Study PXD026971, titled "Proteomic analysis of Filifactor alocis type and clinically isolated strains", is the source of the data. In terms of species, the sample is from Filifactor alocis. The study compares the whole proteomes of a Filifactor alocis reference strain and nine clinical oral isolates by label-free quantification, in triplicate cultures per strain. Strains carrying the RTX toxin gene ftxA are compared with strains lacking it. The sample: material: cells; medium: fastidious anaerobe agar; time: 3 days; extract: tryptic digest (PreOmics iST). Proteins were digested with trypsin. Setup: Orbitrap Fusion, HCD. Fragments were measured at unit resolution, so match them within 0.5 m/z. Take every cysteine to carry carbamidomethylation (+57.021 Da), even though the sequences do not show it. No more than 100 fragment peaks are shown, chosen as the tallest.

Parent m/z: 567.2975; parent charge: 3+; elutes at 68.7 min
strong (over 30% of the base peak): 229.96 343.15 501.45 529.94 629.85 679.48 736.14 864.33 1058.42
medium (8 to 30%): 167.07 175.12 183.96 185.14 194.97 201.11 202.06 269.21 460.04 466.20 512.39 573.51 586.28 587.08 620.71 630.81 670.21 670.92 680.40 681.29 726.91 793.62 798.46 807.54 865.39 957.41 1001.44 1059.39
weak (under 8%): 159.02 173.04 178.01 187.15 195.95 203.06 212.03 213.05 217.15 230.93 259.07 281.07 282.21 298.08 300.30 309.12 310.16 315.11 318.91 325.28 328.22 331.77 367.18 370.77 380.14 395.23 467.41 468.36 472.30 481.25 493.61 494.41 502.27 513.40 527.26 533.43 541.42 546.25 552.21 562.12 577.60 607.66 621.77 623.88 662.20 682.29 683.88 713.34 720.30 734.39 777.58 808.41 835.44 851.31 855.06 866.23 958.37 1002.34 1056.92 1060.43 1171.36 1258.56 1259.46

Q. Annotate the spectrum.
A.
y1 175.12
y4 460.04
y5 573.51
y6 720.30
y7 807.54
y8 864.33
y9 1001.44
y9++ 501.45
y10 1058.42
y10++ 529.94
y11++ 586.28
y12 1258.56
y12++ 629.85
y13++ 679.48
y14++ 736.14
y15++ 793.62
b2 229.96
b3 343.15
y14-H2O++ 726.91
b2-H2O 212.03
a3 315.11
a2 or y3++ 202.06
b12++ or y12-H2O++ 620.71
y7 iso1 808.41
y8 iso1 865.39
y9 iso1 1002.34
y10 iso1 1059.39
y12 iso1 1259.46

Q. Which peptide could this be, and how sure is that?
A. NDIVSIGHGSFLGVER
Confidence: 99%
Other possibilities: none close